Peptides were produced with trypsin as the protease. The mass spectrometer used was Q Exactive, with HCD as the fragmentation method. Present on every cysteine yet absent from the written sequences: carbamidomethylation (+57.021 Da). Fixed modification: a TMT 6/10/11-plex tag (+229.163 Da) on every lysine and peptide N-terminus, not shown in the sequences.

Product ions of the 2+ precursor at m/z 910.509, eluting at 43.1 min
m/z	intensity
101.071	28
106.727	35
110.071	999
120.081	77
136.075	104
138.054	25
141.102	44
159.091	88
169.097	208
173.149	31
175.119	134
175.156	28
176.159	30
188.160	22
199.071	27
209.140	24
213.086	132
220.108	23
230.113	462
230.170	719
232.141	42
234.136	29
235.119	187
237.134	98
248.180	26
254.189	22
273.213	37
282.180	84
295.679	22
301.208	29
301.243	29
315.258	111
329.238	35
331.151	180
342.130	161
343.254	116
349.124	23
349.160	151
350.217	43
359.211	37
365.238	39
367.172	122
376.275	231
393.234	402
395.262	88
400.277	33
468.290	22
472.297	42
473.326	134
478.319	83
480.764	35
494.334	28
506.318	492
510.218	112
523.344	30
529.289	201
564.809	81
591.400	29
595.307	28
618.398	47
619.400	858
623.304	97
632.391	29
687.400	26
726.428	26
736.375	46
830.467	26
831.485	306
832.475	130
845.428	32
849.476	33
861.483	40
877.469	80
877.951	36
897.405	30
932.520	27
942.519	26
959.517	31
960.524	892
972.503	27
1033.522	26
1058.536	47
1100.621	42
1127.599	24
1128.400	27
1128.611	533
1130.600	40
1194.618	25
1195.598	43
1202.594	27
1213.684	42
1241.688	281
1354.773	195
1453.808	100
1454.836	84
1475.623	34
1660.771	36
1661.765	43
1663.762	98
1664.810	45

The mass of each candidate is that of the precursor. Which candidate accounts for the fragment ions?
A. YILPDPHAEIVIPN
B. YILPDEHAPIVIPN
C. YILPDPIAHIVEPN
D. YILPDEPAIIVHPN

Answer: D (YILPDEPAIIVHPN). The b and y ion matches total 5 for A, 6 for B, 5 for C and 10 for D.

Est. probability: 0.99
Identified fragments: 110.071 (immonium H), 136.075 (immonium Y), 141.102 (int PA-CO), 169.097 (int PA), 209.140 (int VH-CO), 213.086 (y2-NH3+), 230.113 (y2+), 230.170 (cleaved tag), 235.119 (int HP), 237.134 (int VH), 282.180 (int PAI), 342.130 (int PDE), 349.160 (y3-H2O+), 350.217 (int IVH), 365.238 (a1+), 367.172 (y3+), 393.234 (b1+), 395.262 (int PAII), 478.319 (a2+), 494.334 (int PAIIV), 506.318 (b2+), 510.218 (int PDEPA), 591.400 (a3+), 619.400 (b3+), 623.304 (int PDEPAI), 831.485 (b5+), 942.519 (b6-H2O+), 960.524 (b6+), 972.503 (y9-NH3+), 1100.621 (a8+), 1128.611 (b8+), 1241.688 (b9+), 1354.773 (b10+)